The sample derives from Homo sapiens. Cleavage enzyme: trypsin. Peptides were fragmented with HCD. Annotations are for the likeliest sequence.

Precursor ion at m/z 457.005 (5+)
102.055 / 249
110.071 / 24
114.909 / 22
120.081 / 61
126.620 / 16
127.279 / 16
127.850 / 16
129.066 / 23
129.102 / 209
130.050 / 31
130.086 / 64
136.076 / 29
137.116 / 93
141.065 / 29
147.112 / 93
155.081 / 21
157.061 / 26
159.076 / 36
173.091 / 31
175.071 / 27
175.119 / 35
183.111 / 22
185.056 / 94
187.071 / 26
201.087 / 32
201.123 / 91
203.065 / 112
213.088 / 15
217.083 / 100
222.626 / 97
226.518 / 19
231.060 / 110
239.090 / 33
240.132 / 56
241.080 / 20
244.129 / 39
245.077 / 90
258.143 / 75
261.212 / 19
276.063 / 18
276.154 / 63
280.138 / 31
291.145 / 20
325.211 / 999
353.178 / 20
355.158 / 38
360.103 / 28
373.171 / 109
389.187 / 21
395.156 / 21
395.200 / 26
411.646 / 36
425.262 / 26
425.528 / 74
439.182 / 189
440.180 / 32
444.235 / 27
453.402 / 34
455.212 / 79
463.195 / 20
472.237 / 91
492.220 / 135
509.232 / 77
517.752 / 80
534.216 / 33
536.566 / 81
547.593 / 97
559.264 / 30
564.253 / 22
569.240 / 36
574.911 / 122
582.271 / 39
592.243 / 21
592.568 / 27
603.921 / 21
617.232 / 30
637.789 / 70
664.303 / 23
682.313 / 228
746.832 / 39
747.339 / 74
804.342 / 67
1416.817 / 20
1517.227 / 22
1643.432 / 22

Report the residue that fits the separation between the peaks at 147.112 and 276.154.
Gap: 129.042 | Match: glutamate (E) | Residue mass: 129.043

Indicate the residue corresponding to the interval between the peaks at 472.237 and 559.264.
The gap comes to 87.027. The residue that fits is serine (S), residue mass 87.032.

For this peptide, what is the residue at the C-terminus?
That is lysine (K).

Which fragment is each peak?
y1+ +K: 147.112
y2+ +E: 276.154
y6++: 389.187
y8++ +KE: 517.752
y9++ +E: 582.271
y11++ +AE: 682.313
y11+++: 455.212
y12++ +E: 746.832
y13++ +D: 804.342
y13+++: 536.566
y14+++ +D: 574.911
y15+++ +S: 603.921
b2+ +DK: 244.129
b3+ +E: 373.171
b4+ +V: 472.237
b5+ +S: 559.264
b5++: 280.138
y1-H2O+: 129.102
y1-NH3+: 130.086
y2-H2O+: 258.143
y8-NH3++: 509.232
y10-H2O++: 637.789
b3-H2O+: 355.158
precursor-H2O^5: 453.402
internal DDE: 360.103
E immonium: 102.055

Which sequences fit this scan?
DKEVSDDEAEEKEDKEEEK
Estimated confidence: 0.99

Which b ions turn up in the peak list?
b2, b3, b4 and b5.